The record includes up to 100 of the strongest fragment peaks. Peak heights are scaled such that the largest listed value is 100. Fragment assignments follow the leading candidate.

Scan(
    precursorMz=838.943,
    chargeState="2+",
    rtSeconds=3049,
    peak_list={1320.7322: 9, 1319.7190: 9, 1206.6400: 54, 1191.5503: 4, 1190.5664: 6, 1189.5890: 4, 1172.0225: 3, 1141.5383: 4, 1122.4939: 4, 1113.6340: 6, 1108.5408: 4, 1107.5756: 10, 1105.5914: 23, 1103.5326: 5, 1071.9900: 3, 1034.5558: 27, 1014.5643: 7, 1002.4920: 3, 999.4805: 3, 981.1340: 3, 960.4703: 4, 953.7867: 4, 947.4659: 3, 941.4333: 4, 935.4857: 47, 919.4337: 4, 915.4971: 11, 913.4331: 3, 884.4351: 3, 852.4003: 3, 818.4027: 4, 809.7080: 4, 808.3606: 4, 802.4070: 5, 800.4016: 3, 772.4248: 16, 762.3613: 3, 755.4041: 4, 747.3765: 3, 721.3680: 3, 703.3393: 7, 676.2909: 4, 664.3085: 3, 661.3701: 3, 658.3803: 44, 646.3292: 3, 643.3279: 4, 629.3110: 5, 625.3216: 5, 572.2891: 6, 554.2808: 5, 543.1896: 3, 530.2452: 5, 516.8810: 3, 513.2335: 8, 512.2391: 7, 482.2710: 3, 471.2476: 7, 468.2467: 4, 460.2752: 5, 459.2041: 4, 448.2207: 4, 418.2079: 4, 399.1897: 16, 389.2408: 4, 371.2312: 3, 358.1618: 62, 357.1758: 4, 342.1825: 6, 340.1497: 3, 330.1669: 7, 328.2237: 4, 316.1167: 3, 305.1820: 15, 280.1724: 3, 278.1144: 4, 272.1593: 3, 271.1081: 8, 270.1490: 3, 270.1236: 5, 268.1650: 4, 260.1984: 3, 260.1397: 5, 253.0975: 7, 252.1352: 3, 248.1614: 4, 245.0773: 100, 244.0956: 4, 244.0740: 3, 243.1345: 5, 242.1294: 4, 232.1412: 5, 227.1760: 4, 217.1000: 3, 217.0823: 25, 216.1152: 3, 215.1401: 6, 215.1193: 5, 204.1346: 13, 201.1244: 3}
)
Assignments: 260.1984 (y2 +IK), 389.2408 (y3 +E), 460.2752 (y4 +A), 658.3803 (y6 +PT), 772.4248 (y7 +N), 935.4857 (y8 +Y), 468.2467 (y8++), 1034.5558 (y9 +V), 1105.5914 (y10 +A), 1206.6400 (y11 +T), 1319.7190 (y12 +I), 245.0773 (b2 +N(deam)E), 358.1618 (b3 +L), 471.2476 (b4 +I), 572.2891 (b5 +T), 643.3279 (b6 +A), 371.2312 (y3-H2O), 755.4041 (y7-NH3), 340.1497 (b3-H2O), 554.2808 (b5-H2O), 625.3216 (b6-H2O), 1002.4920 (b9-NH3), 217.0823 (a2), 330.1669 (a3), 215.1401 (internal IT), 227.1760 (internal LI), 243.1345 (internal EL), 272.1593 (internal TAV), 278.1144 (internal YN), 328.2237 (internal LIT), 399.1897 (internal PTAE), 448.2207 (internal AVYN), 1320.7322 (y12 isotope)
Best hit: N(deam)ELITAVYNPTAEIK [99%]
Modifications: deamidation on N1
Monoisotopic mass: 1675.8669 Da
Matched intensity: 63%
Protein: Apolipophorin isoform X1 (LOC113521068, A0A6J1X726)
Protein positions: 195-209
Species: Galleria mellonella
Observed mass: 1675.871 Da
Order not shown by the fragments: N1-E2, P10-T11, I14-K15

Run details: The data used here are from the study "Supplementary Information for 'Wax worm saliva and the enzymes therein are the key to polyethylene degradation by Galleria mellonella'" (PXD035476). Derived from Galleria mellonella. Recorded for this sample: material: saliva; time: larva; medium: beeswax. Digestion: trypsin. Measured on Q Exactive HF.